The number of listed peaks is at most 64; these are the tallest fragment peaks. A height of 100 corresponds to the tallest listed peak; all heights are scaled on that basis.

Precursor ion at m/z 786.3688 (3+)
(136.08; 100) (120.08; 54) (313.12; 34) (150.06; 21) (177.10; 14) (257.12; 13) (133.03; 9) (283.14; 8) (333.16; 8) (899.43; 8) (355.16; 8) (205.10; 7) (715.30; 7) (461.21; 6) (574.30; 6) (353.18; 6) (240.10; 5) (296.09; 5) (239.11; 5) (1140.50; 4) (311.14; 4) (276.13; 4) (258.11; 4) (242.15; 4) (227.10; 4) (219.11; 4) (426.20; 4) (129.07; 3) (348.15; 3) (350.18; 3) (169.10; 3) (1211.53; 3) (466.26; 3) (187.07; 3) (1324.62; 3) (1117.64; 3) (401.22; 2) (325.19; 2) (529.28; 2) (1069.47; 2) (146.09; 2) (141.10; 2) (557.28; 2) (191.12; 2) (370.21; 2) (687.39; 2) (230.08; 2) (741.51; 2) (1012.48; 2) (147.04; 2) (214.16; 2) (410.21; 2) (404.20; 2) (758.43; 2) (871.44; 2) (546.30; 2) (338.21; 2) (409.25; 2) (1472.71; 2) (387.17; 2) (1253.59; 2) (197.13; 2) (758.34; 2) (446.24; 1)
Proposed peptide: GFQQILAGEYDHLPEQAFYM
Estimated probability: 0.90
Could also be: none in contention
Mods: none; Theoretical neutral mass: 2356.0834 Da; Error: +0.5 ppm; Intensity explained: 77%; Bonds covered: 9 of 19; Protein: ATP synthase F(1) complex catalytic subunit beta, mitochondrial (Atp5f1b, P56480); Protein positions: 490-509; Order taken from the database: G1-F2, G8-L13, P14-F18
Matched peaks: 120.08 immonium F, 129.07 internal-AG, 136.08 immonium Y, 150.06 y1, 177.10 a2, 187.07 internal-GE, 191.12 internal-AF-CO, 205.10 b2, 214.16 internal-QI-CO, 219.11 internal-AF, 227.10 internal-PE, 240.10 internal-EQ-H2O, 242.15 internal-QI, 257.12 internal-QQ, 258.11 internal-EQ, 276.13 internal-FQ, 283.14 internal-FY-CO, 311.14 internal-FY, 313.12 y2, 333.16 b3, 355.16 internal-PEQ, 370.21 internal-QQI, 404.20 internal-FQQ, 426.20 internal-PEQA, 461.21 b4, 546.30 a5, 557.28 b5-NH3, 574.30 b5, 687.39 b6, 758.43 b7, 1472.71 b13

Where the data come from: Species: Mus musculus. Experimental condition: material: kidney mitochondrial membranes; genotype: Ndufs4 knockout (-/-); health: Leigh syndrome model; time: age 4-5 weeks. Proteins were subjected to digestion with trypsin. The peptide ions were fragmented by HCD; the mass spectrometer was Q Exactive HF.